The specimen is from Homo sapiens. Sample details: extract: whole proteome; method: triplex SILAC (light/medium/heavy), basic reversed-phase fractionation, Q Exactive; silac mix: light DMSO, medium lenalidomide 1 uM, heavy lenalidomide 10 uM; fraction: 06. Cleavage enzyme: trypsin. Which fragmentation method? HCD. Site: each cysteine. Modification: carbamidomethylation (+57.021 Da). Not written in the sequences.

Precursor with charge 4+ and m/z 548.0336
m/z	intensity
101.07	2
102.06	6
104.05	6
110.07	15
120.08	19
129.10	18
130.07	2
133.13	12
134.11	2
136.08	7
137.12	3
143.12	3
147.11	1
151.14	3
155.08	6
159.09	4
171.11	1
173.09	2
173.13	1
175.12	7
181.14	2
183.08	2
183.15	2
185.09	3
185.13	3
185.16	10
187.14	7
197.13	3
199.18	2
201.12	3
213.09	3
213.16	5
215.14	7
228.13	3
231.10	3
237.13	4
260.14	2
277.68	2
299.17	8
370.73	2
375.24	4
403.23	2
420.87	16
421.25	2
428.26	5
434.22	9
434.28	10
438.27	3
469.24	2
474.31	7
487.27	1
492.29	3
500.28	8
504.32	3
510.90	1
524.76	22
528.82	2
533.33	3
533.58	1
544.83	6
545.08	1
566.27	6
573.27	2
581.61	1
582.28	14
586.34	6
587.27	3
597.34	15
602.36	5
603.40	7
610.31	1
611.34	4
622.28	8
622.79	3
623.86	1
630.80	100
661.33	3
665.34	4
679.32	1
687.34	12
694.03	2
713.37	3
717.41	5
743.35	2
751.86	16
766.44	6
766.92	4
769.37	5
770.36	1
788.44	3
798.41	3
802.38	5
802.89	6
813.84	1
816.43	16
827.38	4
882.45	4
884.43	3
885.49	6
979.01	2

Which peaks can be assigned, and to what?
175.12 y1+, 434.22 y3+, 524.76 y8++, 582.28 y9++, 630.80 y10++, 420.87 y10+++, 687.34 y11++, 751.86 y12++, 802.38 y13++, 260.14 b2+, 487.27 b4+, 586.34 b5+, 816.43 b7+, 573.27 y9-H2O++, 622.28 y10-NH3++, 743.35 y12-NH3++, 798.41 b7-H2O+, 173.13 int. VT-CO, 185.09 int. PD-CO, 187.14 int. TL-CO, 197.13 int. TL-H2O, 201.12 int. VT, 213.09 int. PD, 215.14 int. TL, 228.13 int. IN, 231.10 int. TE, 500.28 int. TLRE, 101.07 imm Q, 102.06 imm E, 104.05 imm M, 802.89 y13++ isotope

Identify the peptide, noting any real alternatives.
#1 MKINVTEIPDTLREDQMR: 0.99